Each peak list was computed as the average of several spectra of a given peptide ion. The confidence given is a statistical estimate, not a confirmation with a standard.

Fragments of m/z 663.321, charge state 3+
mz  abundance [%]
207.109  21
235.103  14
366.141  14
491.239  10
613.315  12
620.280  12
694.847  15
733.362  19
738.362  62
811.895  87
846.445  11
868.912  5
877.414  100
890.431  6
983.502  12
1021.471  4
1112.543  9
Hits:
1) SFMFSYLEHILETQDK, probability 99%
Modified residues: none
Formula: C91H134N20O28S
Calculated mass: 1986.9397 Da
Matched intensity: 96%
Backbone bonds with an ion: 11 of 15
Order taken from the database: S1-F2, T13-K16
Assigned peaks: y14^2 at 877.414; y13^2 at 811.895; y12^2 at 738.362; a2 at 207.109; y6 at 733.362; y11^2 at 694.847; b2 at 235.103; b3 at 366.141; y8 at 983.502; y5 at 620.280; y10^2 at 613.315; y7 at 846.445; y4 at 491.239; y9 at 1112.543

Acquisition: This one is from Zea mays. The spectra were recorded with CID fragmentation.